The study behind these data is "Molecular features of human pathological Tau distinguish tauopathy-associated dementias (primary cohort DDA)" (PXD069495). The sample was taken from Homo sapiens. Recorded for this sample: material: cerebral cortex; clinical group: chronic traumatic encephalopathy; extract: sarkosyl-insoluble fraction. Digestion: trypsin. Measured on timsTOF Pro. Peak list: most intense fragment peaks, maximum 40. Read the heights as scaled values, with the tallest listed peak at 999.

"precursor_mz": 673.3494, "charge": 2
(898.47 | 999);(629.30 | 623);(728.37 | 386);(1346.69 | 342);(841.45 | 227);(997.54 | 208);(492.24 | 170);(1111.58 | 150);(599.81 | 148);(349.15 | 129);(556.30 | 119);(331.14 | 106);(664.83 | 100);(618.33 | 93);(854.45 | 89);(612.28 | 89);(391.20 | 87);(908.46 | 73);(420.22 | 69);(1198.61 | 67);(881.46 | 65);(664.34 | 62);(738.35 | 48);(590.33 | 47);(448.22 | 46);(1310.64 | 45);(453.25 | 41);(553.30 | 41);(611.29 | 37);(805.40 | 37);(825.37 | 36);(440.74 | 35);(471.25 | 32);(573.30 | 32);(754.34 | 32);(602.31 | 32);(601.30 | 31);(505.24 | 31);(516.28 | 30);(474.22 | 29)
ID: FSNVGLVHTSER
Confidence: firm, 99%
Calculated mass: 1344.6786 Da | Backbone bonds with an ion: 9 of 11 | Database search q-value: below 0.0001
Ions assigned:
(898.47 | 999) (y8);(629.30 | 623) (y5);(728.37 | 386) (y6);(1346.69 | 342) (unknown);(841.45 | 227) (y7);(997.54 | 208) (y9);(492.24 | 170) (y4);(1111.58 | 150) (y10);(599.81 | 148) (y11++);(349.15 | 129) (b3);(556.30 | 119) (y10++);(331.14 | 106) (b3-H2O);(664.83 | 100) (p-NH3++);(618.33 | 93) (b6);(854.45 | 89) (b8);(612.28 | 89) (y5-NH3);(391.20 | 87) (y3);(908.46 | 73) (unknown);(420.22 | 69) (a4);(1198.61 | 67) (y11);(881.46 | 65) (y8-NH3);(664.34 | 62) (p-H2O++);(738.35 | 48) (unknown);(590.33 | 47) (a6);(448.22 | 46) (b4);(1310.64 | 45) (unknown);(453.25 | 41) (unknown);(553.30 | 41) (unknown);(611.29 | 37) (y5-H2O);(805.40 | 37) (unknown);(825.37 | 36) (unknown);(440.74 | 35) (y8-H2O++);(471.25 | 32) (unknown);(573.30 | 32) (unknown);(754.34 | 32) (unknown);(602.31 | 32) (unknown);(601.30 | 31) (b6-NH3);(505.24 | 31) (b5);(516.28 | 30) (unknown);(474.22 | 29) (y4-H2O)